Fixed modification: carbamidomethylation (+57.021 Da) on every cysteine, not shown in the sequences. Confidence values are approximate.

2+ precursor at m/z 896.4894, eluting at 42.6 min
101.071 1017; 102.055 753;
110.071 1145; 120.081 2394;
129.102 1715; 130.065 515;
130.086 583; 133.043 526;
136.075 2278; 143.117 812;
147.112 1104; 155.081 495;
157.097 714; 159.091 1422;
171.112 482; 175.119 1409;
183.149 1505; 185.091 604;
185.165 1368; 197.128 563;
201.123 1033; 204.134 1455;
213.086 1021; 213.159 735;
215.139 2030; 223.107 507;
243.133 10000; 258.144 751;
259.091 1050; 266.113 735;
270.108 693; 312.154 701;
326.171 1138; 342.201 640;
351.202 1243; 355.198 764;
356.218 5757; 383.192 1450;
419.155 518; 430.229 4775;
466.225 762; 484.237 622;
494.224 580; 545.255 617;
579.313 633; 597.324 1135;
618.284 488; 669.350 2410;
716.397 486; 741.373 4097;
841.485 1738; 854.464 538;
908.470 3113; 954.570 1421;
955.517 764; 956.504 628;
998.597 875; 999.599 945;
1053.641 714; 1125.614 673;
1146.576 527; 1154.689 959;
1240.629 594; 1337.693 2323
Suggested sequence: LEIVPN(+0.98)GITLPVDPEGK [secure]
Modified residues: deamidation on N6
Elemental formula: C81H134N18O27
Calculated monoisotopic mass: 1790.9666 Da
Intensity explained: 58%
Taxon: Homo sapiens
Neutral mass: 1790.964 Da
Annotation: b2 at 243.133, b3 at 356.218, y4 at 430.229, y7 at 741.373, y13(2+) at 669.350, y13 at 1337.693, a2 at 215.139, y1-H2O at 129.102, y2 at 204.134, PN(+0.98)GI internal at 383.192, IV-CO internal at 185.165, PN(+0.98)GITL internal at 597.324, y1 at 147.112, PN(+0.98) internal at 213.086, GI-CO internal at 143.117, imm E at 102.055, IV internal at 213.159, VPN(+0.98) internal at 312.154, PN(+0.98)G internal at 270.108, y11 at 1125.614, EIV internal at 342.201, PN(+0.98)GIT internal at 484.237, y5 at 545.255, PN(+0.98)-CO internal at 185.091, y12 at 1240.629, y1-NH3 at 130.086, VP internal at 197.128, y8 at 854.464, GI internal at 171.112

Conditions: Origin (species): Homo sapiens. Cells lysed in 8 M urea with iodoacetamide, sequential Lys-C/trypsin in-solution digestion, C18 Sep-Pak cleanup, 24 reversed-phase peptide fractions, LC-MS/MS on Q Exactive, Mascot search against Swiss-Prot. The sample: run type: fraction series; strain: HCCLM3; material: cells; health: hepatocellular carcinoma; method: Q Exactive, data-dependent LC-MS/MS. The peptide ions were fragmented by HCD.